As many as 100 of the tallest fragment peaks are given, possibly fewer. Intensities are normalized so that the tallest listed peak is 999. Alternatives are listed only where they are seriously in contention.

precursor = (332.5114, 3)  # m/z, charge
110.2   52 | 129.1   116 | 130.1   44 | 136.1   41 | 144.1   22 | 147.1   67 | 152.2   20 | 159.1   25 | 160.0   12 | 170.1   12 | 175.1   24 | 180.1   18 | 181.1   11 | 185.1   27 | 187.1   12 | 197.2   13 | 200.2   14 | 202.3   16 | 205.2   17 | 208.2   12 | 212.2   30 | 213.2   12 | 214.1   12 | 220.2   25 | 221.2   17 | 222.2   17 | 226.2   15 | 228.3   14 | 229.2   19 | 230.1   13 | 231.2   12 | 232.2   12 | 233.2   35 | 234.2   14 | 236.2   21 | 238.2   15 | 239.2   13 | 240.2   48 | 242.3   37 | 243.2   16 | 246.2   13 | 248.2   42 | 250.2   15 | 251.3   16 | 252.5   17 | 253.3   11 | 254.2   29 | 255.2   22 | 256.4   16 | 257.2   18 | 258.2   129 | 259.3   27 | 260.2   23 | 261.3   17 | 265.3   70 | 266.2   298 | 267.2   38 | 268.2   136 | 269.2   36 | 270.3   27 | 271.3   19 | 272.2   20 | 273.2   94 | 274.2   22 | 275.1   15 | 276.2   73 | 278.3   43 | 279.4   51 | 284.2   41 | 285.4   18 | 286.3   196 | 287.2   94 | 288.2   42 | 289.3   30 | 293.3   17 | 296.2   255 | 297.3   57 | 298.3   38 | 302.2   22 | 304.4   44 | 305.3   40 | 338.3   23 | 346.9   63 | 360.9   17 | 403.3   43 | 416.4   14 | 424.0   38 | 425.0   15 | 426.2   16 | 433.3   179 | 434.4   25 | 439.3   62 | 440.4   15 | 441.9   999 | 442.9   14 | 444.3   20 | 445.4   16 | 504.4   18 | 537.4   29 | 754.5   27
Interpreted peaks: 129.1 b2, 147.1 y1, 248.2 a3, 258.2 y2-H2O or b3-H2O
Proposed sequence: AGM[Oxidation]LAFLEK (possible); IKEWYEK (unlikely)
More than one peptide fits the precursor and some of the fragments.
Observed mass: 994.512 Da

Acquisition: Species: Saccharomyces cerevisiae. Digestion of the proteins employed trypsin. These are CID spectra acquired on LTQ Orbitrap Velos. Low-resolution MS/MS; allow 0.5 m/z on fragment masses.